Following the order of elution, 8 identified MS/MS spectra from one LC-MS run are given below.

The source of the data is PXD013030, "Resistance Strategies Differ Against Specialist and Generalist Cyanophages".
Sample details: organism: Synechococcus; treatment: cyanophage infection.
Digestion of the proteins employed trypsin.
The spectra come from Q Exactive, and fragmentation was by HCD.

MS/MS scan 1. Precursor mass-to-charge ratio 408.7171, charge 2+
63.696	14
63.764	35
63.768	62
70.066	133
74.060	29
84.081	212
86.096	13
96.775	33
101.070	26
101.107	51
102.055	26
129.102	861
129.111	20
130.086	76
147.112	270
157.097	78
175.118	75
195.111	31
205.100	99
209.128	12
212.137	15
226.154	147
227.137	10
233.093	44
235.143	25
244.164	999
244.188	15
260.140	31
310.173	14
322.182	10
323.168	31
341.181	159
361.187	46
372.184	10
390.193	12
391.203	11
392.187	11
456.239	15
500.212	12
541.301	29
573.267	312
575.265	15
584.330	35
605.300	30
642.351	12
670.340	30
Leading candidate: TMKPDPK, highly likely, 95%
Chemical formula: C35H61N9O11S
Intensity explained: 83%
Assigned peaks: 147.112 is y1 | 244.164 is y2 | 456.239 is y4 | 584.330 is y5 | 233.093 is b2 | 361.187 is b3 | 573.267 is b5 | 129.102 is y1-H2O | 130.086 is y1-NH3 | 226.154 is y2-H2O | 227.137 is y2-NH3 | 341.181 is y3-H2O | 74.060 is a1 | 205.100 is a2 | 260.140 is int. MK | 70.066 is imm. P | 84.081 is imm. K-NH3 | 101.107 is imm. K

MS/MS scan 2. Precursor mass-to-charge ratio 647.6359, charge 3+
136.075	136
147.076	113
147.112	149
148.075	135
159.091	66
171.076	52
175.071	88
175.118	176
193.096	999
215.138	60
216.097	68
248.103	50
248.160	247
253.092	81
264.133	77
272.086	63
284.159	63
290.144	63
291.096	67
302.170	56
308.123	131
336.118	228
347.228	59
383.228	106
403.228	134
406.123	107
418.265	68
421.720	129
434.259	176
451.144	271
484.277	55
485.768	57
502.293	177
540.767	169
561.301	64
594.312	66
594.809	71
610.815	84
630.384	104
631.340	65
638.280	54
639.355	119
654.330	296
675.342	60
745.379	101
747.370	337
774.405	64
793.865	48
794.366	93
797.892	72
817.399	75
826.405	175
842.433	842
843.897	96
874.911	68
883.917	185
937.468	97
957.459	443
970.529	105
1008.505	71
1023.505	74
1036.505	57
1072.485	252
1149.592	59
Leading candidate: SSDGTWSSYPSRPDTAVK, almost certain, 99%
Chemical formula: C83H125N23O31
Intensity explained: 24%
Assigned peaks: 147.112 is y1 | 418.265 is y4 | 970.529 is y9 | 485.768 is y9²⁺ | 610.815 is y11²⁺ | 654.330 is y12²⁺ | 747.370 is y13²⁺ | 797.892 is y14²⁺ | 826.405 is y15²⁺ | 883.917 is y16²⁺ | 175.071 is b2 | 817.399 is y15-H2O²⁺ | 874.911 is y16-H2O²⁺ | 272.086 is b3-H2O | 147.076 is a2 | 136.075 is imm. Y | 159.091 is imm. W

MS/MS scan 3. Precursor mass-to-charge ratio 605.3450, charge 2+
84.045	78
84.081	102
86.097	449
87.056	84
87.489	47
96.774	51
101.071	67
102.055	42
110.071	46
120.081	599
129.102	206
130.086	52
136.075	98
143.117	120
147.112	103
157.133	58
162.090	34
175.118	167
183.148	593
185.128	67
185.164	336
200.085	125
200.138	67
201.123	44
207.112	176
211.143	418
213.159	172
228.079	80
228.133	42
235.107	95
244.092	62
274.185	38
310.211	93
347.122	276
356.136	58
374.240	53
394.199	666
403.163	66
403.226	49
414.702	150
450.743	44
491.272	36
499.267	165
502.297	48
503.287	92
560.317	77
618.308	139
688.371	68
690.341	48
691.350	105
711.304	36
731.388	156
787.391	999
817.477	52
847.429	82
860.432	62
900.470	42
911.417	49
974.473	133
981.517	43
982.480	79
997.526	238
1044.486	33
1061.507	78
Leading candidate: VLPLPGTEQQK, almost certain, 99%
Chemical formula: C54H92N14O17
Intensity explained: 44%
Assigned peaks: 147.112 is y1 | 403.226 is y3 | 690.341 is y6 | 787.391 is y7 | 394.199 is y7²⁺ | 900.470 is y8 | 450.743 is y8²⁺ | 997.526 is y9 | 499.267 is y9²⁺ | 213.159 is b2 | 310.211 is b3 | 129.102 is y1-H2O | 130.086 is y1-NH3 | 185.164 is a2 | 84.045 is imm. E-H2O | 84.081 is imm. K-NH3 | 86.097 is imm. L/I | 101.071 is imm. Q | 102.055 is imm. E

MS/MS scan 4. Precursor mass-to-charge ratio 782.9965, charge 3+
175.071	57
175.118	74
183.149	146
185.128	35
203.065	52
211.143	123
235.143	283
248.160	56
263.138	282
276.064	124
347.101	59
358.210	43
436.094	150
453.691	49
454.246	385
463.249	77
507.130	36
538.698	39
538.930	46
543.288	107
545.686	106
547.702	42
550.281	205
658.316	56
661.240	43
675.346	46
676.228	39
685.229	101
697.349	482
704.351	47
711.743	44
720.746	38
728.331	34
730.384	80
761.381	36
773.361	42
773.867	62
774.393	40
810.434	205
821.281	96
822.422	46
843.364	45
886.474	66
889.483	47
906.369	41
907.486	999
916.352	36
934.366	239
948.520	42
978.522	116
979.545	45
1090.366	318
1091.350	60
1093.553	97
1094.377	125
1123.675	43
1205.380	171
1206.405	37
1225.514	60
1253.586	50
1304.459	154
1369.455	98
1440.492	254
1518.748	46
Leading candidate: DSGTYHC(+57.02)IC(+57.02)C(+57.02)DAPLFSSQTK, almost certain, 99%
Chemical formula: C97H147N27O35S3
Intensity explained: 62%
Assigned peaks: 248.160 is y2 | 463.249 is y4 | 550.281 is y5 | 697.349 is y6 | 810.434 is y7 | 907.486 is y8 | 454.246 is y8²⁺ | 978.522 is y9 | 1093.553 is y10 | 1253.586 is y11 | 203.065 is b2 | 821.281 is b7 | 934.366 is b8 | 547.702 is b9²⁺ | 1369.455 is b11 | 685.229 is b11²⁺ | 1440.492 is b12 | 720.746 is b12²⁺ | 358.210 is y3-H2O | 916.352 is b8-H2O | 538.698 is b9-H2O²⁺ | 676.228 is b11-H2O²⁺ | 711.743 is b12-H2O²⁺ | 175.071 is a2 | 906.369 is a8 | 183.149 is int. PL-CO | 211.143 is int. PL | 276.064 is int. C(+57.02)D | 347.101 is int. C(+57.02)DA | 436.094 is int. C(+57.02)C(+57.02)D | 507.130 is int. C(+57.02)C(+57.02)DA

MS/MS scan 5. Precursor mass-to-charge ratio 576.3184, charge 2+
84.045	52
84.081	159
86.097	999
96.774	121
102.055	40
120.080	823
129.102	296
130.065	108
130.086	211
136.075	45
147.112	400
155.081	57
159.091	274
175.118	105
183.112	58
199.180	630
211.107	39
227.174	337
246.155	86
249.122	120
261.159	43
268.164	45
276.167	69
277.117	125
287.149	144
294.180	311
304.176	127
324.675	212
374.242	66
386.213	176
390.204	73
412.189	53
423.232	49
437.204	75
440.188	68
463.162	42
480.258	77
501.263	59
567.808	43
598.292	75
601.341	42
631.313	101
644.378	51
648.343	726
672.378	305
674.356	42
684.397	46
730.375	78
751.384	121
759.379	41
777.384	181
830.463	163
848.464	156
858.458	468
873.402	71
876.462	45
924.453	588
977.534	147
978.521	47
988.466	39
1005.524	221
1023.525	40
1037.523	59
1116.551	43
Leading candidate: FRPSLAWFK, almost certain, 99%
Chemical formula: C58H82N14O11
Intensity explained: 51%
Assigned peaks: 147.112 is y1 | 294.180 is y2 | 480.258 is y3 | 848.464 is y7 | 304.176 is b2 | 601.341 is b5 | 672.378 is b6 | 858.458 is b7 | 1005.524 is b8 | 129.102 is y1-H2O | 130.086 is y1-NH3 | 276.167 is y2-H2O | 287.149 is b2-NH3 | 830.463 is a7 | 977.534 is a8 | 567.808 is parent-NH3²⁺ | 84.081 is imm. K-NH3 | 86.097 is imm. L/I | 120.080 is imm. F | 159.091 is imm. W

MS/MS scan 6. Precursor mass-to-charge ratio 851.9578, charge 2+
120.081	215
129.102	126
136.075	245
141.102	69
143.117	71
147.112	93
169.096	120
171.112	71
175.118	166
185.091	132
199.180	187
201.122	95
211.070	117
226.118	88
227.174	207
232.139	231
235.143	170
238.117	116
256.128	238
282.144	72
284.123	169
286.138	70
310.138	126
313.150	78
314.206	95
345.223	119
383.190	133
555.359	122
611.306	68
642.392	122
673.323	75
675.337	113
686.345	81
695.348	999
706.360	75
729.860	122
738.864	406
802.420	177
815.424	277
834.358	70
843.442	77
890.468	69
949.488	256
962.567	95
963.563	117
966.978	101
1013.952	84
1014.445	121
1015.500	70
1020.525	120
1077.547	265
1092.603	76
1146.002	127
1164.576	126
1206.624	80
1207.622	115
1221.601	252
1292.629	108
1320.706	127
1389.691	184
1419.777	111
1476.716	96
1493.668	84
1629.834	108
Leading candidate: LLSPAGSGAFC(+57.02)SPLLGR, highly likely, 90%
Chemical formula: C75H123N21O22S
Intensity explained: 63%
Assigned peaks: 175.118 is y1 | 232.139 is y2 | 345.223 is y3 | 555.359 is y5 | 642.392 is y6 | 802.420 is y7 | 949.488 is y8 | 1020.525 is y9 | 1077.547 is y10 | 1164.576 is y11 | 1221.601 is y12 | 611.306 is y12²⁺ | 1292.629 is y13 | 1389.691 is y14 | 695.348 is y14²⁺ | 1476.716 is y15 | 738.864 is y15²⁺ | 227.174 is b2 | 314.206 is b3 | 686.345 is y14-H2O²⁺ | 729.860 is y15-H2O²⁺ | 199.180 is a2 | 843.442 is parent-NH3²⁺ | 141.102 is int. PA-CO | 143.117 is int. LG-CO | 169.096 is int. PA | 171.112 is int. LG | 185.091 is int. SP | 201.122 is int. LS | 226.118 is int. PAG | 238.117 is int. SPA-H2O | 256.128 is int. SPA | 313.150 is int. SPAG | 120.081 is imm. F

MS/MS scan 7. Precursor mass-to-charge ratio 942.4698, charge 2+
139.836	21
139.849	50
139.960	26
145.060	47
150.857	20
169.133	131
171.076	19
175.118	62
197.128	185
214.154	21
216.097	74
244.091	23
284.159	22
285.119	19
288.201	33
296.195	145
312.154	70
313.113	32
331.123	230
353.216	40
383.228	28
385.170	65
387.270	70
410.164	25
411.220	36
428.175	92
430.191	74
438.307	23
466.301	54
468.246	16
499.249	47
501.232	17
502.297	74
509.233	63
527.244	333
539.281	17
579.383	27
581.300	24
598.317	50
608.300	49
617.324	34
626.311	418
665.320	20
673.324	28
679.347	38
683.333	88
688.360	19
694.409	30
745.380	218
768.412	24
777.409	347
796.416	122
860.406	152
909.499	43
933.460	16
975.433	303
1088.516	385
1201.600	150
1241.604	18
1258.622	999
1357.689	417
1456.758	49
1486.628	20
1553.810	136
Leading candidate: SGADPVVGLLDDGADDVLR, almost certain, 99%
Chemical formula: C79H130N22O31
Intensity explained: 91%
Assigned peaks: 175.118 is y1 | 288.201 is y2 | 387.270 is y3 | 502.297 is y4 | 617.324 is y5 | 688.360 is y6 | 745.380 is y7 | 860.406 is y8 | 975.433 is y9 | 1088.516 is y10 | 1201.600 is y11 | 1258.622 is y12 | 1357.689 is y13 | 679.347 is y13²⁺ | 1456.758 is y14 | 1553.810 is y15 | 777.409 is y15²⁺ | 145.060 is b2 | 216.097 is b3 | 331.123 is b4 | 428.175 is b5 | 527.244 is b6 | 626.311 is b7 | 683.333 is b8 | 796.416 is b9 | 909.499 is b10 | 1241.604 is y12-NH3 | 313.113 is b4-H2O | 410.164 is b5-H2O | 509.233 is b6-H2O | 608.300 is b7-H2O | 665.320 is b8-H2O | 499.249 is a6 | 598.317 is a7 | 933.460 is parent-H2O²⁺ | 169.133 is int. PV-CO | 197.128 is int. PV | 244.091 is int. GAD | 296.195 is int. PVV | 312.154 is int. DPV | 353.216 is int. PVVG | 411.220 is int. DPVV | 466.301 is int. PVVGL | 579.383 is int. PVVGLL

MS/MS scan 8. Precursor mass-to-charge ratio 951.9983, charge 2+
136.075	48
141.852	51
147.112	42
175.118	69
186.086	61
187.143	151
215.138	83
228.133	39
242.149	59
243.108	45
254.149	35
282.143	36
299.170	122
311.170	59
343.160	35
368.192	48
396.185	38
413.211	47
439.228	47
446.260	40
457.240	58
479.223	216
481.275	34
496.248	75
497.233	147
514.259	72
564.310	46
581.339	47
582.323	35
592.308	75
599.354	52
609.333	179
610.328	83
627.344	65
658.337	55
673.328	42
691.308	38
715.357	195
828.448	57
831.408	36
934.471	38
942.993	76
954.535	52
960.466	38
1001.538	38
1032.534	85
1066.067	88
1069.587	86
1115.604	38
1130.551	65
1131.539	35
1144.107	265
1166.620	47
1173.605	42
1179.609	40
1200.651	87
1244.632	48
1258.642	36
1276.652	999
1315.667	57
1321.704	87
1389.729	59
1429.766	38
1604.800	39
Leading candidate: QGINTIPFGFIGPDLADK, almost certain, 99%
Chemical formula: C88H135N21O26
Intensity explained: 53%
Assigned peaks: 147.112 is y1 | 446.260 is y4 | 658.337 is y6 | 715.357 is y7 | 828.448 is y8 | 1032.534 is y10 | 1179.609 is y11 | 1276.652 is y12 | 1389.729 is y13 | 186.086 is b2 | 299.170 is b3 | 413.211 is b4 | 514.259 is b5 | 627.344 is b6 | 1258.642 is y12-H2O | 282.143 is b3-NH3 | 396.185 is b4-NH3 | 496.248 is b5-H2O | 497.233 is b5-NH3 | 609.333 is b6-H2O | 942.993 is parent-H2O²⁺ | 187.143 is int. TI-CO | 215.138 is int. TI | 228.133 is int. IN